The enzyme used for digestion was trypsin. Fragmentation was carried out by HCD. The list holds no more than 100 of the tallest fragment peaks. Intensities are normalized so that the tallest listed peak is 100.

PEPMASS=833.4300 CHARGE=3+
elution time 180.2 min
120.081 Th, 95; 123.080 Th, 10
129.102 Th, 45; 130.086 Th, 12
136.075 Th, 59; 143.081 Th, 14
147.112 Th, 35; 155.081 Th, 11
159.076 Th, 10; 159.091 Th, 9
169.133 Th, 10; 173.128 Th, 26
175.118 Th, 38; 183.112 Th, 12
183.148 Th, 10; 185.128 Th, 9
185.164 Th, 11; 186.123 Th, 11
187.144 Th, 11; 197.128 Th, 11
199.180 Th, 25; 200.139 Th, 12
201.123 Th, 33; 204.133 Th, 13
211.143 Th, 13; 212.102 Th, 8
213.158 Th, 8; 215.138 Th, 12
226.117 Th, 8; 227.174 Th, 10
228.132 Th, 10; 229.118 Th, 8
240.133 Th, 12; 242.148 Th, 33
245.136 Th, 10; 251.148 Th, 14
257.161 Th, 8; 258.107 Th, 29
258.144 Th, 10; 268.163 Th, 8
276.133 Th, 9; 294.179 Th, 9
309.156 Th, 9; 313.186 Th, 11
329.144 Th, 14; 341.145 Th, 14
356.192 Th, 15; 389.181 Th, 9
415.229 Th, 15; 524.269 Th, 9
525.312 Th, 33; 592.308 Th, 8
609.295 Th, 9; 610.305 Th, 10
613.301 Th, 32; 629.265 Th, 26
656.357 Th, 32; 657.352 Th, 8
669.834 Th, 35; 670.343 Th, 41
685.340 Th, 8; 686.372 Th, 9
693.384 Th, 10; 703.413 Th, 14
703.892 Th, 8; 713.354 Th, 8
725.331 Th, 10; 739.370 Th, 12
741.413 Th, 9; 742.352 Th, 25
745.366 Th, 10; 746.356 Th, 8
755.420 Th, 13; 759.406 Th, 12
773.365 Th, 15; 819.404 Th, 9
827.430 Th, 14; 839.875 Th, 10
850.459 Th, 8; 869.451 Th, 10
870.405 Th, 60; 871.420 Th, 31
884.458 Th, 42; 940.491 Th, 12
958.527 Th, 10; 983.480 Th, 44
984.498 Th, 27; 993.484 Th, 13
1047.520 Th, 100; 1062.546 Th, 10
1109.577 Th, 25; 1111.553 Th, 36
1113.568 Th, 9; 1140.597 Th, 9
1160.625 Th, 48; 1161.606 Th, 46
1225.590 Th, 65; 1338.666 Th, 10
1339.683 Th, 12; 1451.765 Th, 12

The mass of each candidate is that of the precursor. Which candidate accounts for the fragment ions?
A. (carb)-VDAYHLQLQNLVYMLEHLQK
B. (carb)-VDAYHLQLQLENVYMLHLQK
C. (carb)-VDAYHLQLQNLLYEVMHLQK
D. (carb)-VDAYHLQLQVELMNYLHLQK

C, that is, (carb)-VDAYHLQLQNLLYEVMHLQK.

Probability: 0.99
Peak assignments:
| m/z | ion |
|---|---|
| 129.102 | y1-H2O |
| 130.086 | y1-NH3 |
| 136.075 | immonium Y |
| 143.081 | b1 |
| 147.112 | y1 |
| 199.180 | int(LL-CO) |
| 200.139 | int(NL-CO) |
| 201.123 | int(EV-CO) |
| 227.174 | int(LL) |
| 228.132 | int(NL) |
| 229.118 | int(EV) |
| 242.148 | int(LQ) |
| 251.148 | int(HL) |
| 257.161 | y2-H2O |
| 258.107 | b2 |
| 258.144 | y2-NH3 |
| 329.144 | b3 |
| 356.192 | int(LQN) |
| 524.269 | y8++ |
| 525.312 | y4 |
| 613.301 | b10++ |
| 629.265 | b5 |
| 656.357 | y5 |
| 669.834 | b11++ |
| 742.352 | b6 |
| 755.420 | y6 |
| 827.430 | p-H2O+++ |
| 870.405 | b7 |
| 884.458 | y7 |
| 983.480 | b8 |
| 1047.520 | y8 |
| 1111.553 | b9 |
| 1160.625 | y9 |
| 1225.590 | b10 |
| 1338.666 | b11 |
| 1451.765 | b12 |